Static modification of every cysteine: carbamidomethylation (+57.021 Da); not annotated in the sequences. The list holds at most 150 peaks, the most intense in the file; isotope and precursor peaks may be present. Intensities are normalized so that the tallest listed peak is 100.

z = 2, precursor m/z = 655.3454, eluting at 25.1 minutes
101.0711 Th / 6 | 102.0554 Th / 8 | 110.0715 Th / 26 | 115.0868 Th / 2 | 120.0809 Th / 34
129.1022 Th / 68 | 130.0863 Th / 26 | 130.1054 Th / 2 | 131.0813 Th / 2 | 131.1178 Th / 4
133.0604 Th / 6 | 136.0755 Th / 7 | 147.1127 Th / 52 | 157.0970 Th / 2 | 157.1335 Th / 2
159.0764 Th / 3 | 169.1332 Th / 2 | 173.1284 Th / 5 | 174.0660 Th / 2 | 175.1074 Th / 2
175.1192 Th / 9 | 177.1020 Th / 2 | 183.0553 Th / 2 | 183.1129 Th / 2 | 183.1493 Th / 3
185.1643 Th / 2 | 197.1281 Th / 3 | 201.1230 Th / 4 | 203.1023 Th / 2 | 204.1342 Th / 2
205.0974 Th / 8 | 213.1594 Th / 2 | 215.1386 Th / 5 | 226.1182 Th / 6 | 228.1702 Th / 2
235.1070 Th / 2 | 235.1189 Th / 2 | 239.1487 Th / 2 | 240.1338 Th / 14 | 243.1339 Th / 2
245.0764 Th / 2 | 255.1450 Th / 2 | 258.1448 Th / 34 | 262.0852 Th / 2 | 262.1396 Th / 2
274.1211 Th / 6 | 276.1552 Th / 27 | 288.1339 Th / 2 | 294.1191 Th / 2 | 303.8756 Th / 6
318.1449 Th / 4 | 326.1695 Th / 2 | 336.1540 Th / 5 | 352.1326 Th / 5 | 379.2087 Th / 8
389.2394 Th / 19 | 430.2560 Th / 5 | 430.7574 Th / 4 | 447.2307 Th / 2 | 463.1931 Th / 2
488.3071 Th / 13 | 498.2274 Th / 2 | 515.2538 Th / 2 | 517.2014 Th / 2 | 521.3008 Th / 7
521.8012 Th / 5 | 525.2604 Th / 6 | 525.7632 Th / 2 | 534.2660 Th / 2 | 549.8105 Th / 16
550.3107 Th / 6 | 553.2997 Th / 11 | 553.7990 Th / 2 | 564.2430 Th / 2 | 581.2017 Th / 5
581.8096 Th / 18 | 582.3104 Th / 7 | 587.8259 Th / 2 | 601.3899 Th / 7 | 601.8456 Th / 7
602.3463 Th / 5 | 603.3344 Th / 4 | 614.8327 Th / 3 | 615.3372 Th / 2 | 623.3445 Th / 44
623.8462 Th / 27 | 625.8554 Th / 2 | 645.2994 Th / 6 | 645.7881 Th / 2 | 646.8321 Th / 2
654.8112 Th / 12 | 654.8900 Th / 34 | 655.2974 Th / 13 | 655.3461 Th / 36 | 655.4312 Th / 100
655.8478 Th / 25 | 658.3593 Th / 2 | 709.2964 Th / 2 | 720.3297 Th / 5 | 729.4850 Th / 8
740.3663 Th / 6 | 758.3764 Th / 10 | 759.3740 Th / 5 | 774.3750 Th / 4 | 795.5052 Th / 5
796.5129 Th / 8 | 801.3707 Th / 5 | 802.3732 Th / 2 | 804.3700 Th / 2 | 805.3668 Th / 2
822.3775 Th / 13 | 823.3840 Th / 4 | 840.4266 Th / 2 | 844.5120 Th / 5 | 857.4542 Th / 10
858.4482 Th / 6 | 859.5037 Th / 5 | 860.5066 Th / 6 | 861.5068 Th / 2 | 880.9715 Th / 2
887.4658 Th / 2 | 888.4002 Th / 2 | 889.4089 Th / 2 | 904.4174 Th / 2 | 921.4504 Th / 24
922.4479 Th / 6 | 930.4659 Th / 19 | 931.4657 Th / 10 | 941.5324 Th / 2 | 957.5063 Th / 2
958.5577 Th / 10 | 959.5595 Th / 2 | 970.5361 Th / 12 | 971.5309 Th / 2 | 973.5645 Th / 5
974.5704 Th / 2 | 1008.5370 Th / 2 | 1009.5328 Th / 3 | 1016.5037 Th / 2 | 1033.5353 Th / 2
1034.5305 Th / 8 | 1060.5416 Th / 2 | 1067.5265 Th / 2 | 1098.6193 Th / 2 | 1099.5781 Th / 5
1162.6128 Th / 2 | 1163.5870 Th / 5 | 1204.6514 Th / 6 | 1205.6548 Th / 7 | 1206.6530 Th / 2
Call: FGM[Oxidation]NDKIVIEK - 99%
Elemental formula: C58H96N14O18S | Precursor error: +1.1 ppm | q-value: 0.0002 | Protein's organism: Homo sapiens | Neutral mass: 1308.676 Da | Order not shown by the fragments: none
Assigned peaks: y1 at 147.1127, y2 at 276.1552, y3 at 389.2394, y4 at 488.3071, y5 at 601.3899, y6 at 729.4850, y7 at 844.5120, y8 at 958.5577, y9(2+) at 553.2997, y10 at 1162.6128, y10(2+) at 581.8096, b2 at 205.0974, b3 at 352.1326, b5 at 581.2017, b6 at 709.2964, b7 at 822.3775, b8 at 921.4504, b9 at 1034.5305, y1-H2O at 129.1022, y1-NH3 at 130.0863, y2-H2O at 258.1448, y8-NH3 at 941.5324, y9-CH4SO(2+) at 521.3008, y10-CH4SO at 1098.6193, y10-CH4SO(2+) at 549.8105, b3-CH4SO at 288.1339, b5-CH4SO at 517.2014, b6-CH4SO at 645.2994, b7-H2O at 804.3700, b8-CH4SO at 857.4542, b8-NH3 at 904.4174, b9-CH4SO at 970.5361, b10-CH4SO at 1099.5781, a2 at 177.1020, prec-CH4SO(2+) at 623.3445, prec-NH3(2+) at 646.8321, prec(2+) at 655.3461, int(IV-CO) at 185.1643, int(IV) at 213.1594, int(IE-CO) at 215.1386, int(IE) at 243.1339, int(M[Oxidation]N) at 262.0852, imm. E at 102.0554, imm. F at 120.0809, y1-H2O iso1 at 130.1054, y9-CH4SO(2+) iso1 at 521.8012, y10-CH4SO(2+) iso1 at 550.3107, y9(2+) iso1 at 553.7990, y10(2+) iso1 at 582.3104, prec-CH4SO(2+) iso1 at 623.8462, prec(2+) iso1 at 655.8478, b7-H2O iso1 at 805.3668, b7 iso1 at 823.3840, b8 iso1 at 922.4479, y8 iso1 at 959.5595, b9-CH4SO iso1 at 971.5309

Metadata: The biological material was derived from Homo sapiens. Proteins were digested with trypsin. Mass spectrometer Q Exactive, fragmentation HCD.